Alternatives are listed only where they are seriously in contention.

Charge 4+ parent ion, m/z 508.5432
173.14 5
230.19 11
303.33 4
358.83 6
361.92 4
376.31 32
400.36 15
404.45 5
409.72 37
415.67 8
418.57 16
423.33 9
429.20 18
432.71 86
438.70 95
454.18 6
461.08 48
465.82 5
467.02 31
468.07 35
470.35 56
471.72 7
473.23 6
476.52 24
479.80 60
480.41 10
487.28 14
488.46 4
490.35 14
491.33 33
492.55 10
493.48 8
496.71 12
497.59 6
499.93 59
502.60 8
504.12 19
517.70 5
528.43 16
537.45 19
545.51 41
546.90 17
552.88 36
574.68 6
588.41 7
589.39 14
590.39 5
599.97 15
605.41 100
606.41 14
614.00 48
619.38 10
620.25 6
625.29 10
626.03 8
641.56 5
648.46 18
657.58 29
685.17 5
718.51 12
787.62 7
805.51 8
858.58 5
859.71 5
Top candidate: [TMT6plex]-K[TMT6plex]EIEMHSINDK[TMT6plex] (almost certain, 99%)
Modified residues: a TMT 6/10/11-plex tag on the N-terminus, a TMT 6/10/11-plex tag on K1 and a TMT 6/10/11-plex tag on K11
Calculated mass: 2030.1439 Da
Share of listed intensity explained: 51%
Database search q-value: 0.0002
From protein: 3-ketodihydrosphingosine reductase (KDSR, Q06136)
Organism: Homo sapiens
Residues the ladder does not order: K1-E4
Annotated peaks: {"605.41": "y3", "438.70": "b7+++", "479.80": "b4++", "614.00": "b6++", "545.51": "b5++", "409.72": "b6+++", "552.88": "b10+++", "491.33": "y2", "376.31": "y1", "657.58": "b7++", "476.52": "b8+++ or y10-H2O+++", "537.45": "y7++", "504.12": "parent-H2O++++", "648.46": "b7-H2O++", "528.43": "y7-H2O++", "606.41": "y3 iso1", "718.51": "y4", "805.51": "y5", "588.41": "y3-NH3", "471.72": "y6++", "473.23": "y2-H2O", "303.33": "y3++"}

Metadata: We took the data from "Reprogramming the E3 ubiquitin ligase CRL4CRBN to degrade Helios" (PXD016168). Species: Homo sapiens. The sample: run type: fraction series; strain: Jurkat; material: cells; health: T-cell acute lymphoblastic leukemia cell line; time: 4 hours; tmt channels: vehicle (DMSO) x3, ALV1 1 µM, ALV2 1 µM; fraction: 20. The digest was prepared with trypsin. Tandem mass spectra were obtained on Orbitrap Fusion Lumos by means of CID fragmentation. Expect fragment mass errors of up to 0.5 m/z.